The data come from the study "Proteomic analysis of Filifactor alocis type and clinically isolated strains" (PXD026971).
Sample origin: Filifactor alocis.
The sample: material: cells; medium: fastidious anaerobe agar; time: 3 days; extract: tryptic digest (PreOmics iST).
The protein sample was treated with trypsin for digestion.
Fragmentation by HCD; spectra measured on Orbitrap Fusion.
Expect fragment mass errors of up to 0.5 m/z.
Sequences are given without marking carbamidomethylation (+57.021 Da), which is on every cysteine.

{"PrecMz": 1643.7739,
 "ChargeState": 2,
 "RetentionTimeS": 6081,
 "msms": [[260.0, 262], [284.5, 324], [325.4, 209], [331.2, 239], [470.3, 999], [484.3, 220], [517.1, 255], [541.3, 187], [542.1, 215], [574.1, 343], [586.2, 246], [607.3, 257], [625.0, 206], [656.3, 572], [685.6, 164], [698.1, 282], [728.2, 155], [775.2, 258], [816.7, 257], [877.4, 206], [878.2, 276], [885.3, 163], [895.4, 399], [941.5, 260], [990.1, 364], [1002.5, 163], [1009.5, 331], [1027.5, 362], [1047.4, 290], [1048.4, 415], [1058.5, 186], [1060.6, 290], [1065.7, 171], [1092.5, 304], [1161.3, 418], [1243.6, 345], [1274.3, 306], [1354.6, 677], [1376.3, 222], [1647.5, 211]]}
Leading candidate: AIAEYNESDVSVDVFQEFESADVSNAPVVR, uncertain, 60%
Observed mass: 3285.533 Da
Fragment assignments:
y4: 470.3
y5: 541.3
b8: 878.2
y10-H2O: 1009.5
y10: 1027.5
b10: 1092.5
y12: 1243.6